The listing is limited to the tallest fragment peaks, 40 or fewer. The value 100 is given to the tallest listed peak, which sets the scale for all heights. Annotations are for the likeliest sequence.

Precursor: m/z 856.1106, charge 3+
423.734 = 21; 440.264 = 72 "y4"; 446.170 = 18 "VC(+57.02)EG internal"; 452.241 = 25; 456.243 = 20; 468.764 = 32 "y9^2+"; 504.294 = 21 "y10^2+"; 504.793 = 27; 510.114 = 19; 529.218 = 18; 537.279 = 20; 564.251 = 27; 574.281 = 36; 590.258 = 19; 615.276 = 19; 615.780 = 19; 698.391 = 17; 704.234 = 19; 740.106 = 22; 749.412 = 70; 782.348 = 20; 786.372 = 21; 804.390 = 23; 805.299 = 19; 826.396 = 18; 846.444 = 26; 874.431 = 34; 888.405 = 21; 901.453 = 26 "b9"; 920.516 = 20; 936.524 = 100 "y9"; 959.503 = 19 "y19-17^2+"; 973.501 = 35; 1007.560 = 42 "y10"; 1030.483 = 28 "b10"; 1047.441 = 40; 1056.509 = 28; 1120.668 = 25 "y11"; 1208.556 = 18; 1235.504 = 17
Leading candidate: SVVC(+57.02)EGAVVESESILAPNSVVPPAR (0.90)
Modified residues: carbamidomethylation on C4; Molecular formula: C110H184N30O38S; Calculated monoisotopic mass: 2565.3109 Da; Intensity explained: 34%; Neutral mass: 2565.310 Da; Residues the ladder does not order: S1-V9, S11-I14, P17-V21, P22-R25

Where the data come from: Organism: Chlamydomonas reinhardtii. Purified mitochondria lysed in DDM/Triton buffer; FLAG or Protein G (anti-TYKY) immunoprecipitation; eluates reduced, alkylated, trypsin digested; nanoElute 2 on Aurora C18 column, 70 min gradient, TIMS-TOF Pro 2, DDA. The sample: material: purified mitochondria; extract: immunoprecipitation eluate. Proteins were proteolysed with trypsin. Which instrument? Q Exactive.